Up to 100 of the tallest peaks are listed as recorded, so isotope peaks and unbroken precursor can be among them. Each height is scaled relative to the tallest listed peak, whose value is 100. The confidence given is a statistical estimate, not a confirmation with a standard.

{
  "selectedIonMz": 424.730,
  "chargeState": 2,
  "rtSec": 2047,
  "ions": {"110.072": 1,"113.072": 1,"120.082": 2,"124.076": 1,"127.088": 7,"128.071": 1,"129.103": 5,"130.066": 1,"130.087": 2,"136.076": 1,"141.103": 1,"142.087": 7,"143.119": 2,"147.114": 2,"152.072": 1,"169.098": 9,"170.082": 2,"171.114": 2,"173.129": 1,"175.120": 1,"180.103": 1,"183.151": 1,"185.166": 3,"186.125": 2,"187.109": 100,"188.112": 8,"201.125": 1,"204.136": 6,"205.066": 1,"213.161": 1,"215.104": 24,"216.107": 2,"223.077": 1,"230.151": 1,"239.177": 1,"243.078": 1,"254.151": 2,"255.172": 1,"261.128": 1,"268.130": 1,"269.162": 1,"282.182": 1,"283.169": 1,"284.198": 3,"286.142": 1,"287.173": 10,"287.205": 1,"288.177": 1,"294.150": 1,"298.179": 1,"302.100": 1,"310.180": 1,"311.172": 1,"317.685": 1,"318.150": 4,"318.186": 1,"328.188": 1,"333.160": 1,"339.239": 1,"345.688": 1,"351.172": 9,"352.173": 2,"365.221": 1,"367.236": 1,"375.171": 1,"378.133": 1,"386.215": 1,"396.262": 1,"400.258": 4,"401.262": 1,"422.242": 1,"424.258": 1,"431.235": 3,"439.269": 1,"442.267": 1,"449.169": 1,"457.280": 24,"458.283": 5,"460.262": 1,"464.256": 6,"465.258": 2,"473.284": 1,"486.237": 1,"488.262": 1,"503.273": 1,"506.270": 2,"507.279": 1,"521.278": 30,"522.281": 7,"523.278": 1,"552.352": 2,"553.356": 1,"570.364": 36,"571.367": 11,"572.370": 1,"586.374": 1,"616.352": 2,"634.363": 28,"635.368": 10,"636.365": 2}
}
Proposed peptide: DVLGLM[Oxidation]GK [90%]
PTMs: oxidation on M6
Calculated monoisotopic mass: 847.4473 Da
Observed mass: 847.445 Da
Peaks accounted for: 147.114 = y1+ | 204.136 = y2+ | 351.172 = y3+ | 464.256 = y4+ | 521.278 = y5+ | 634.363 = y6+ | 317.685 = y6++ | 215.104 = b2+ | 328.188 = b3+ | 129.103 = y1-H2O+ | 130.087 = y1-NH3+ | 186.125 = y2-H2O+ | 287.173 = y3-CH4SO+ | 333.160 = y3-H2O+ | 400.258 = y4-CH4SO+ | 457.280 = y5-CH4SO+ | 570.364 = y6-CH4SO+ | 310.180 = b3-H2O+ | 187.109 = a2+ | 143.119 = internal-LG-CO | 171.114 = internal-LG | 185.166 = internal-VL-CO | 205.066 = internal-M[Oxidation]G | 213.161 = internal-VL | 261.128 = internal-LM[Oxidation] | 284.198 = internal-LGL | 318.150 = internal-GLM[Oxidation] | 375.171 = internal-GLM[Oxidation]G | 431.235 = internal-LGLM[Oxidation] | 188.112 = a2+ M+1 | 216.107 = b2+ M+1 | 288.177 = y3-CH4SO+ M+1 | 318.186 = y6++ M+1 | 352.173 = y3+ M+1 | 401.262 = y4-CH4SO+ M+1 | 458.283 = y5-CH4SO+ M+1 | 465.258 = y4+ M+1 | 522.281 = y5+ M+1 | 571.367 = y6-CH4SO+ M+1 | 572.370 = y6-CH4SO+ M+2 | 635.368 = y6+ M+1

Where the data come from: organism=Homo sapiens. The protein sample was treated with trypsin for digestion. These are HCD spectra.